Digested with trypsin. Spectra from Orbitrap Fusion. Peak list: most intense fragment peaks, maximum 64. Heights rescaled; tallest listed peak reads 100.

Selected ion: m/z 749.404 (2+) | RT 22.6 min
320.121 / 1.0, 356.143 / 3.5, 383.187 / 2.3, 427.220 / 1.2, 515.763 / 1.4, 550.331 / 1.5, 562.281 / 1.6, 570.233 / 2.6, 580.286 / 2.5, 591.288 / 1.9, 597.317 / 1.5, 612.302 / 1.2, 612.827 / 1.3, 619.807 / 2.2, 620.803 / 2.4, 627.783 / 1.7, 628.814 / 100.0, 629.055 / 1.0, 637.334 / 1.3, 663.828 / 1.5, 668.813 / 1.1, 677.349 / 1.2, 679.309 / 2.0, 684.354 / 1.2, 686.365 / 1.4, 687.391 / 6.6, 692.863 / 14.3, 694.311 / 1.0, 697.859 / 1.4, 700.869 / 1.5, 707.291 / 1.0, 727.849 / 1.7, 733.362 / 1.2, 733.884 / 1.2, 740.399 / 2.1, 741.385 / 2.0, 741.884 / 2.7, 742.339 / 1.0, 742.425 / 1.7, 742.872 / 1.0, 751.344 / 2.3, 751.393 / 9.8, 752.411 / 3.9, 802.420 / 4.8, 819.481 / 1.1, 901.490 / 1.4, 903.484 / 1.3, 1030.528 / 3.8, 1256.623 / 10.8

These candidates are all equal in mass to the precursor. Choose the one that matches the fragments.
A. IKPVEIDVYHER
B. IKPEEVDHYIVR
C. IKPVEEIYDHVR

Candidate B, IKPEEVDHYIVR. Matches (b and y ions) = 4 for A, 11 for B and 6 for C.

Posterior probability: 0.99
Fragment matches: PEE internal 356.143, y8^2 515.763, y4 550.331, y9^2 580.286, b5 597.317, y10-H2O^2 619.807, y10^2 628.814, y11-NH3^2 684.354, y5 687.391, y11^2 692.863, precursor-H2O^2 740.399, y6 802.420, y7 901.490, y8 1030.528, y10 1256.623